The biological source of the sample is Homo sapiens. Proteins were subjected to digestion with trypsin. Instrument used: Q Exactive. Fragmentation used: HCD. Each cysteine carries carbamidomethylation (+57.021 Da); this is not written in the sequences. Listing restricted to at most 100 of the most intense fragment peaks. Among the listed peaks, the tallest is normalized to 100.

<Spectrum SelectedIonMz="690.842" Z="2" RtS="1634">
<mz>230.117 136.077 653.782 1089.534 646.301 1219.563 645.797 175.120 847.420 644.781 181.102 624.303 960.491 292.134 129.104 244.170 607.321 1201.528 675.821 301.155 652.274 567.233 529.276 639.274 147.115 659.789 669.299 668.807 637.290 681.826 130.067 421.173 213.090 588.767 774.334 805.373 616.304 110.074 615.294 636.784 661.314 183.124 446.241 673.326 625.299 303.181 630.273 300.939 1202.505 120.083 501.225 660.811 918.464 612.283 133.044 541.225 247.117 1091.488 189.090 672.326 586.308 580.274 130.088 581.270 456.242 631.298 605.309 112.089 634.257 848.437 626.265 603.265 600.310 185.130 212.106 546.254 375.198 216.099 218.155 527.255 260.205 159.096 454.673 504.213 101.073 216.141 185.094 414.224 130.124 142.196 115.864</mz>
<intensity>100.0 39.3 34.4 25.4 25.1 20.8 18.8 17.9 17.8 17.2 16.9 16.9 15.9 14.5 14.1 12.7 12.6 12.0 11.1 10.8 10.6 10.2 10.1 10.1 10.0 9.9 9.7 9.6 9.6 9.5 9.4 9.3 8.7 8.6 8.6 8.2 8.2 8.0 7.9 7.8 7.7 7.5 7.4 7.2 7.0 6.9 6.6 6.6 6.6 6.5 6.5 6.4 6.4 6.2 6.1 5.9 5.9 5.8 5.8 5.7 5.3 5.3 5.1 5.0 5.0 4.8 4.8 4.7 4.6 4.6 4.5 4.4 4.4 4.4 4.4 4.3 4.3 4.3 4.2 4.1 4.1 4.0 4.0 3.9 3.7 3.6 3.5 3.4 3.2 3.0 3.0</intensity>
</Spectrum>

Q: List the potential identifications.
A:
* YQELCQLAAER [99%]

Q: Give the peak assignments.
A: 101.07 (Q immonium); 133.04 (C(cam) immonium); 136.08 (Y immonium); 175.12 (y1); 292.13 (b2); 375.20 (y3); 421.17 (b3); 446.24 (y4); 681.83 (precursor-H2O++); 847.42 (y7); 960.49 (y8); 1089.53 (y9)

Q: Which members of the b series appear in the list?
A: b2 and b3.

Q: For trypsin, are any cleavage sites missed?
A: No site was missed.

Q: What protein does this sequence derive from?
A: Spectrin beta chain, non-erythrocytic 1 (SPTBN1, Q01082), residues 620 to 630.

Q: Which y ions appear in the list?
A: y1, y3, y4, y7, y8 and y9.